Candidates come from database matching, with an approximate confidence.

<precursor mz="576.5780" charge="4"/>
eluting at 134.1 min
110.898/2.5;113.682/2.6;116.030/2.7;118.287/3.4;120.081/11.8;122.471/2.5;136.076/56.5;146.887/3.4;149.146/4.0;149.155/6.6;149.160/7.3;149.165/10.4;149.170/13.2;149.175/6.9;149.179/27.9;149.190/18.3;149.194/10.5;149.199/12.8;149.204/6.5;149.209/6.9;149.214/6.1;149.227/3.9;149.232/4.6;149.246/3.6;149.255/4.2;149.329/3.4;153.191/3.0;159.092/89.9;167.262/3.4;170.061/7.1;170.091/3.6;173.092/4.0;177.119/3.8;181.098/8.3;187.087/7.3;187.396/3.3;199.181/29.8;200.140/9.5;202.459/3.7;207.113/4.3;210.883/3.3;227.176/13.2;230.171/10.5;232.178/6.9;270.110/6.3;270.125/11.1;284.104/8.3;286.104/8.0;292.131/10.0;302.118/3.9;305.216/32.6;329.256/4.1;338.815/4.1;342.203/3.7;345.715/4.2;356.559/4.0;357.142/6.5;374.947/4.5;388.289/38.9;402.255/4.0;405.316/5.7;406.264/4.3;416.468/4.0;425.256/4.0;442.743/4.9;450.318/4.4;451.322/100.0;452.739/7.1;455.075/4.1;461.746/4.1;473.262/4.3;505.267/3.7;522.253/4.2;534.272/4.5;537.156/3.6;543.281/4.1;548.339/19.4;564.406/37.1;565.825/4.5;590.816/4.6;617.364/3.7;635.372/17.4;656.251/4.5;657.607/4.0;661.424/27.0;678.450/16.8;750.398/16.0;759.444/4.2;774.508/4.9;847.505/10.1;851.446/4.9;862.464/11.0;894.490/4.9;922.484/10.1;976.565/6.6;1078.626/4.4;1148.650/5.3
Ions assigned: 451.322 is y1 | 564.406 is y2 | 678.450 is y3 | 227.176 is b2 | 342.203 is b3 | 774.508 is b4 | 976.565 is b6 | 1148.650 is b8 | 661.424 is y3-NH3 | 847.505 is y4-NH3 | 565.825 is b8-H2O(2+) | 199.181 is a2 | 173.092 is int(TA) | 292.131 is int(YQ) | 548.339 is int(DK[+304.2071]) | 617.364 is int(DK[+304.2071]S-H2O) | 635.372 is int(DK[+304.2071]S) | 750.398 is int(DK[+304.2071]SD) | 136.076 is imm. Y | 159.092 is imm. W | 305.216 is cleaved tag
Top candidate: LLDK[+304.2071]SDTAYQWNLK[+304.2071] - confident
Calculated mass: 2302.2818 Da; Error: +0.5 ppm; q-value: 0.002; Protein match: Oligodendrocyte-myelin glycoprotein (Omg, Q63912)

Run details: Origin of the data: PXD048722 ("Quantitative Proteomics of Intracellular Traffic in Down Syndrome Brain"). Source organism: Mus musculus. The protein sample was treated with trypsin for digestion. The spectra were recorded on Orbitrap Fusion.